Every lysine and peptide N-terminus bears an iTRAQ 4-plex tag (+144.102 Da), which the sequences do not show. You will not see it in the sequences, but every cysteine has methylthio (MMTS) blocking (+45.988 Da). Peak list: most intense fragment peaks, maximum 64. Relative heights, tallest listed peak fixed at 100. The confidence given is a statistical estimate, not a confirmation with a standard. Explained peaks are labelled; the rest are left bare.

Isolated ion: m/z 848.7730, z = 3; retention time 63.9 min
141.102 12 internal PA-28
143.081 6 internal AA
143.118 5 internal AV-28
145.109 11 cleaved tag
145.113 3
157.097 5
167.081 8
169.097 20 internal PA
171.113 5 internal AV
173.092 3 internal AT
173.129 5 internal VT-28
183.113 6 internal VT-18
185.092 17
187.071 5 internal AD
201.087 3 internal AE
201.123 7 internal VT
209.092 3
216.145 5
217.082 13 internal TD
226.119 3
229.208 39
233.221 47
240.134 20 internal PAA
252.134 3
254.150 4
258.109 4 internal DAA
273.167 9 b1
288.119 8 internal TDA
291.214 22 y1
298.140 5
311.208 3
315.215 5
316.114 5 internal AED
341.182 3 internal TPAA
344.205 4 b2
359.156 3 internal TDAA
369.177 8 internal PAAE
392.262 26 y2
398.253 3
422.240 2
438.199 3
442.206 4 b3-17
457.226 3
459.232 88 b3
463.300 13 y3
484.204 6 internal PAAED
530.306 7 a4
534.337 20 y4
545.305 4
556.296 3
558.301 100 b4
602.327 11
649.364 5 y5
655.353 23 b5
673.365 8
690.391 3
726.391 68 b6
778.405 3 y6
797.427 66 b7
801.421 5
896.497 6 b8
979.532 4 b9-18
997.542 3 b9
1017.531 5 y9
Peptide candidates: {"QADVPAAVTDAAATTPAAEDAATK": "high, 99%"}
Modified residues: only the fixed ones | Calculated mass: 2543.2959 Da | Explained intensity: 76% | Protein: Neuromodulin (Gap43, P06837) | Taxon: Mus musculus | Observed mass: 2543.297 Da | Order not shown by the fragments: D10-T15, P16-A18
Apparently also in the isolation window: AVTEGAQAVEEPSIC, charge 2, m/z 847.40; its peaks: 315.215 [b2] | 545.305 [b4] | 602.327 [b5] | 673.365 [b6] | 801.421 [b7]

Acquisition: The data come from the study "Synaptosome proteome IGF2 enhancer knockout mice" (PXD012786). The material is from Mus musculus. Striatal synaptosomes isolated by sucrose gradient, run briefly into SDS-PAGE, in-gel trypsin digestion, iTRAQ 4-plex labelling, high-pH reverse-phase fractionation (8 fractions), nano-LC-MS/MS on Q Exactive HF-X, data-dependent acquisition. The sample: strain: 129S1 background; material: striatal synaptosomes; itraq channels: wild type and Igf2 enhancer knockout striatum pools. Proteins were proteolysed with trypsin.